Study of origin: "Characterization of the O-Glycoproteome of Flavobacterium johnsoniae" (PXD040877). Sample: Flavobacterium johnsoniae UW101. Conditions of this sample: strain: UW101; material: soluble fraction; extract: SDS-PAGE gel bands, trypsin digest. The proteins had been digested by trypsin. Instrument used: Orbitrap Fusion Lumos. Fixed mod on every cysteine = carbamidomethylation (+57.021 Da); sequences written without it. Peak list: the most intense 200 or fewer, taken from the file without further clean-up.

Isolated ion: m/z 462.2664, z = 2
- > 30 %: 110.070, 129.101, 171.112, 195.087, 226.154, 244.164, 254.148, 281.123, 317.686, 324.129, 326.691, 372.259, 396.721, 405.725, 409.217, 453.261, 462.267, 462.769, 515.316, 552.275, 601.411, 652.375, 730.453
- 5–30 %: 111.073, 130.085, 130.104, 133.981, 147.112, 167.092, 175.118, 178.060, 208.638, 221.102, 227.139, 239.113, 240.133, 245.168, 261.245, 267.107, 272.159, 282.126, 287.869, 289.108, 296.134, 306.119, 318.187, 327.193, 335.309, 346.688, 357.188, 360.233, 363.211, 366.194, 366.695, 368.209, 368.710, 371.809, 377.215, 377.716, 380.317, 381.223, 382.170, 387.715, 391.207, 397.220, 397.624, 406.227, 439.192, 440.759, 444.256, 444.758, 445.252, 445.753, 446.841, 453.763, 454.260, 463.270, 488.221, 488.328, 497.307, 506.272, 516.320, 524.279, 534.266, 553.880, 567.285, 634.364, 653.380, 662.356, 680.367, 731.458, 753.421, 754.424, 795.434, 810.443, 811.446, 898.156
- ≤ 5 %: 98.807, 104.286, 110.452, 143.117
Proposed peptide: LGTHE[+14.0157]KPK
Match probability: 0.90
Alternative assignments: none found
Molecular formula: C41H70N12O12
Mass error: -5.8 ppm
Explained intensity: 68%
Bonds covered: 7 of 7
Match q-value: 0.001
Protein: Tetratricopeptide TPR_2 repeat protein (Fjoh_2585, A5FGQ1)
Species: Flavobacterium johnsoniae
Observed mass: 922.518 Da
Assigned peaks: 147.112 (y1) | 244.164 (y2) | 372.259 (y3) | 515.316 (y4) | 652.375 (y5) | 326.691 (y5^2) | 753.421 (y6) | 377.215 (y6^2) | 810.443 (y7) | 405.725 (y7^2) | 171.112 (b2) | 272.159 (b3) | 409.217 (b4) | 552.275 (b5) | 680.367 (b6) | 129.101 (y1-18) | 130.085 (y1-17) | 226.154 (y2-18) | 227.139 (y2-17) | 497.307 (y4-18) | 634.364 (y5-18) | 317.686 (y5-18^2) | 368.209 (y6-18^2) | 396.721 (y7-18^2) | 254.148 (b3-18) | 391.207 (b4-18) | 534.266 (b5-18) | 662.356 (b6-18) | 143.117 (a2) | 381.223 (a4) | 524.279 (a5) | 453.261 (parent-18^2) | 462.267 (parent^2) | 221.102 (int. TH-18) | 239.113 (int. TH) | 281.123 (int. HE[+14.0157]) | 296.134 (int. GTH) | 382.170 (int. THE[+14.0157]) | 439.192 (int. GTHE[+14.0157]) | 506.272 (int. HE[+14.0157]KP) | 110.070 (imm H) | 111.073 (imm H+i) | 130.104 (y1-18+i) | 245.168 (y2+i) | 282.126 (int. HE[+14.0157]+i) | 318.187 (y5-18^2+i) | 327.193 (y5^2+i) | 368.710 (y6-18^2+i) | 377.716 (y6^2+i) | 397.220 (y7-18^2+i) | 406.227 (y7^2+i) | 453.763 (parent-18^2+i) | 516.320 (y4+i) | 653.380 (y5+i) | 754.424 (y6+i) | 811.446 (y7+i)